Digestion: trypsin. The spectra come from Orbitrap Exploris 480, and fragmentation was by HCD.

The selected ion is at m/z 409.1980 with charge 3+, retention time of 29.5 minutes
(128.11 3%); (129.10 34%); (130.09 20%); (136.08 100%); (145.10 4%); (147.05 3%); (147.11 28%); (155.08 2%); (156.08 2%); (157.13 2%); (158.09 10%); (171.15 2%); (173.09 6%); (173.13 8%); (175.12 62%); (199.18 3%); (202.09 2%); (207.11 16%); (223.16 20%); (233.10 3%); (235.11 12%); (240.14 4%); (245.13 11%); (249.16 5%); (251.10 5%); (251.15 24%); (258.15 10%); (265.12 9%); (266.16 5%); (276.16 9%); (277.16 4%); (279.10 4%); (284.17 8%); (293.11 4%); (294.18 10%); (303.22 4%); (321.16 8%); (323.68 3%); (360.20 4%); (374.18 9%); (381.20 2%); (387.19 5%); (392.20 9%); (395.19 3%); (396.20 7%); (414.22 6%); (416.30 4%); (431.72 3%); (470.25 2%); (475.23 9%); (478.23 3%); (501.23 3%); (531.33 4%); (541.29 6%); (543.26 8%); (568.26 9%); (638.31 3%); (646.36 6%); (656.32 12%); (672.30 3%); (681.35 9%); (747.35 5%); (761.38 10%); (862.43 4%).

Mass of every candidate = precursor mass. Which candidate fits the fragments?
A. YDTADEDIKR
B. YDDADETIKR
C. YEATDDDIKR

It is C, YEATDDDIKR. Matches (b and y ions) = 6 for A, 4 for B and 12 for C.

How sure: confident, 99%
Marked peaks: 175.12 y1, 303.22 y2, 416.30 y3, 531.33 y4, 266.16 y4^2+, 646.36 y5, 323.68 y5^2+, 761.38 y6, 381.20 y6^2+, 862.43 y7, 431.72 y7^2+, 293.11 b2, 158.09 y1-NH3, 265.12 a2, 136.08 immonium Y